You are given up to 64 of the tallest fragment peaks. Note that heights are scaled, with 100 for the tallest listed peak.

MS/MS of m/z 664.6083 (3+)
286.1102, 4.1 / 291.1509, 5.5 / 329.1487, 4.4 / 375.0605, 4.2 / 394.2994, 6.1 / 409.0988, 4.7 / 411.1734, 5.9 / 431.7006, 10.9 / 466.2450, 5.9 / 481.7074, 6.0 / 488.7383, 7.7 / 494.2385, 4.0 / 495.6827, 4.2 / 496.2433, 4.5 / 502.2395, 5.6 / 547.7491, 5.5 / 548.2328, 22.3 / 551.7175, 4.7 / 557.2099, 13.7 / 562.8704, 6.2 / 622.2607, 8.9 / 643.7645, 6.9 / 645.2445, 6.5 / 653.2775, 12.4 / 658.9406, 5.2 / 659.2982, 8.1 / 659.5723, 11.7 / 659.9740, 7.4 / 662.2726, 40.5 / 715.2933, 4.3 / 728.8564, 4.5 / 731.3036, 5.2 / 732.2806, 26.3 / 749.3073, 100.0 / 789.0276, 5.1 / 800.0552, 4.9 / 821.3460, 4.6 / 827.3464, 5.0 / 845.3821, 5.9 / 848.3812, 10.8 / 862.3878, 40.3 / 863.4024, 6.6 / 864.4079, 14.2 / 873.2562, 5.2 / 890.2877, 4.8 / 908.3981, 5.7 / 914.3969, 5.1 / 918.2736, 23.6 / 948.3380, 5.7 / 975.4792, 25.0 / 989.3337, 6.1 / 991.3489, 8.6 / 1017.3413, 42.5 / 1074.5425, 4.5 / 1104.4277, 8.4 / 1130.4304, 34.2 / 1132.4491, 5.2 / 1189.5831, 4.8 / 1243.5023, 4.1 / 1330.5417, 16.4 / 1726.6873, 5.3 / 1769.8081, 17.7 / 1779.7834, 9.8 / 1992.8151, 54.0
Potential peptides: {"C[Cysteinyl]GQEEHDVLLSNEEDR": "80%"}
Observed mass: 1990.803 Da
Assignments:
431.7006 y7++
548.2328 y4+
557.2099 b9-NH3++
622.2607 b10++
645.2445 y5-NH3+
658.9406 parent-NH3+++
662.2726 y5+
731.3036 y6-H2O+
732.2806 y6-NH3+
749.3073 y6+
848.3812 y14-NH3++
862.3878 y7+
918.2736 b7+
975.4792 y8+
1017.3413 b8+
1074.5425 y9+
1130.4304 b9+
1189.5831 y10+
1243.5023 b10+
1330.5417 b11+
1769.8081 y15+

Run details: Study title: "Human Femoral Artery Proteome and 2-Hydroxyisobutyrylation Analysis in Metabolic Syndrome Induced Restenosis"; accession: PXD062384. Material from Homo sapiens was analysed. Tissue ground in liquid nitrogen, lysed in Triton X-100 buffer with protease inhibitors, acetone precipitated, trypsin digested, reduced and alkylated, desalted on Strata X SPE; Khib peptide enrichment for the modification analysis; timsTOF Pro LC-MS/MS. Peptides were generated by digestion with trypsin. The mass spectrometer used for acquisition was timsTOF Pro. Charge deconvolution was applied to those fragments whose charge was readable.